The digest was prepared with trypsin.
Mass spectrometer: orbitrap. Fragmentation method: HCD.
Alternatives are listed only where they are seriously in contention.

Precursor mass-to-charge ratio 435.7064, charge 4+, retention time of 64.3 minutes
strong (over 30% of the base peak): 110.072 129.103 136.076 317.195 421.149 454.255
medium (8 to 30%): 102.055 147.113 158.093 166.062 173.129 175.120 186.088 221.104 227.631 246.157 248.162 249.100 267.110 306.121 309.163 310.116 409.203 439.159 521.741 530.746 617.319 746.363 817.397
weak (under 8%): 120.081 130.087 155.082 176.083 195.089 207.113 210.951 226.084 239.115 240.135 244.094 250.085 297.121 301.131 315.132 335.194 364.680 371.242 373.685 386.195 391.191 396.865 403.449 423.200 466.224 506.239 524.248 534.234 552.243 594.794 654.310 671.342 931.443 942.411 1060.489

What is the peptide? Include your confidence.
EHGDLKENAEYHAAR 99%

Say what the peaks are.
H immonium (110.072), y3+ (317.195), b4-H2O+ (421.149), Y immonium (136.076), y4+ (454.255), b2-H2O+ (249.100), a1+ (102.055), y1+ (175.120), y5+ (617.319), y4++ (227.631), b2+ (267.110), y6+ (746.363), b4+ (439.159), y5++ (309.163), y2+ (246.157), int(HGD) (310.116), y1-NH3+ (158.093), y7+ (817.397), y9-H2O++ (521.741), y9++ (530.746), y7++ (409.203), int(NA) (186.088), b3-H2O+ (306.121), y10++ (594.794), y8++ (466.224), int(EN-H2O) (226.084), int(EN) (244.094), y6-H2O++ (364.680), y8+ (931.443), a2+ (239.115), int(HGDL) (423.200), int(ENA) (315.132), int(ENA-H2O) (297.121), b5-H2O+ (534.234), y9+ (1060.489), b5+ (552.243), y10+++ (396.865), int(HG) (195.089), a5+ (524.248), y14++++ (403.449), y6++ (373.685), int(YH) (301.131)